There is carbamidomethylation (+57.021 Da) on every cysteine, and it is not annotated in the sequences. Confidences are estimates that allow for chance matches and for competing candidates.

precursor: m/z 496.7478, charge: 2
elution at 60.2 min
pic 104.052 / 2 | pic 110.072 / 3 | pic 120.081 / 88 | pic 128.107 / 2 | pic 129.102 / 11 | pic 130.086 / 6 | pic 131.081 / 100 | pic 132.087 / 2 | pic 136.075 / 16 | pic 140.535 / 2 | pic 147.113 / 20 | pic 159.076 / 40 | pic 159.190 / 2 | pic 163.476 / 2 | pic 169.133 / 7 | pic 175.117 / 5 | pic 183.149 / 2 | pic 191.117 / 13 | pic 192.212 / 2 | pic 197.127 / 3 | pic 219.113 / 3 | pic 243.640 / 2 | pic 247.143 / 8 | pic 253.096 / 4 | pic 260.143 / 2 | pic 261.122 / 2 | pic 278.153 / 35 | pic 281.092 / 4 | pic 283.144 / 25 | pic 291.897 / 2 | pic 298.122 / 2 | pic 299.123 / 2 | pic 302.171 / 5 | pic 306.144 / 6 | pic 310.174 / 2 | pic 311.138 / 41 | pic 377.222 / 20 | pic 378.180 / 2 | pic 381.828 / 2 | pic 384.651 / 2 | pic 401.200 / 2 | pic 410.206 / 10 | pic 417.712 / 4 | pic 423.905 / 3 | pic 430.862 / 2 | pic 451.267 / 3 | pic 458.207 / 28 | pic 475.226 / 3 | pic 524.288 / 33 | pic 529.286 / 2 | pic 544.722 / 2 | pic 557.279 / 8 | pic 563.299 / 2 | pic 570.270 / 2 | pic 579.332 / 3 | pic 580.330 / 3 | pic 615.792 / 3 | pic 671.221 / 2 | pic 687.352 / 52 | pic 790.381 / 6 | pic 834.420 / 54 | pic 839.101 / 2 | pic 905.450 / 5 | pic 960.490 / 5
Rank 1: SAFYFVMK
Assignment confidence: firm, 99%
Formula: C49H69N9O11S | Bonds covered: 7 of 7 | Protein's organism: Homo sapiens | Order not shown by the fragments: none
Matched peaks:
a2: 131.081
imm F: 120.081
y6: 834.420
y5: 687.352
internal FY: 311.138
b2: 159.076
y2: 278.153
y4: 524.288
internal FYF: 458.207
internal FY-CO: 283.144
y1: 147.113
y3: 377.222
imm Y: 136.075
internal AF-CO: 191.117
y1-H2O: 129.102
internal YFV: 410.206
internal FV: 247.143
internal FYFV: 557.279
y1-NH3: 130.086
b3: 306.144
y7: 905.450
y6++: 417.712
internal AF: 219.113
imm M: 104.052
y2-H2O: 260.143
a2 isotope: 132.087

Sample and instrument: The analysed material came from Homo sapiens. Fragmentation was done with HCD.